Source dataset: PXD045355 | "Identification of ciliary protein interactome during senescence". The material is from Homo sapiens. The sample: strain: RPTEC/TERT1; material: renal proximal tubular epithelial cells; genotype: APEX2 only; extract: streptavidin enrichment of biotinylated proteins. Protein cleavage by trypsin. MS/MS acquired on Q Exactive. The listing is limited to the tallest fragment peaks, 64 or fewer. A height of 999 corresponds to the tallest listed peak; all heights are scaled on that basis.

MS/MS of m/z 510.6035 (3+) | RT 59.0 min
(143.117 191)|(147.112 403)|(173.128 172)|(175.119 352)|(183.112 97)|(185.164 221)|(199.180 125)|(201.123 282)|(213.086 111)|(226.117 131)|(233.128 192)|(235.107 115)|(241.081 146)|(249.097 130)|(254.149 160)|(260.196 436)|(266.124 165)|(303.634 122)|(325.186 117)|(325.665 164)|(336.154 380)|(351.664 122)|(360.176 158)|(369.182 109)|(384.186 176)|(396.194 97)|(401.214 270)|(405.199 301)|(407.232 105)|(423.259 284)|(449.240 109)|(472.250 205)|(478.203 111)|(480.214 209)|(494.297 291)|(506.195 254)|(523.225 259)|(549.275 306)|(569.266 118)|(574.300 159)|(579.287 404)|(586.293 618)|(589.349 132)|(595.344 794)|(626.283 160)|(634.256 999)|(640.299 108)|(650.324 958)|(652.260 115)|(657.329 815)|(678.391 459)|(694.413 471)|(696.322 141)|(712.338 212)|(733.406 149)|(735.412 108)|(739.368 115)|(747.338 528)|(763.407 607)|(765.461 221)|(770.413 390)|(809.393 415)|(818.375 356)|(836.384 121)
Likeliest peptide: EEQHQLAVTAYLK (99%)
PTMs: none
Molecular formula: C68H108N18O22
Mass error: +0.1 ppm
Intensity explained: 34%
Bonds covered: 7 of 12
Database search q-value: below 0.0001
Protein match: Eukaryotic translation initiation factor 3 subunit A (EIF3A, Q14152)
Organism: Homo sapiens
Measured neutral mass: 1528.789 Da
Residues the ladder does not order: E1-Q5, L6-A7
Peak assignments: {"y1": 147.112, "y2": 260.196, "y3": 423.259, "y4": 494.297, "y5": 595.344, "y6": 694.413, "b5": 652.260, "b7": 836.384, "b2-18": 241.081, "b4-18": 506.195, "b5-18": 634.256, "b6-18": 747.338, "b7-18": 818.375, "int TAY": 336.154, "int TAYL": 449.240, "int EQHQ": 523.225}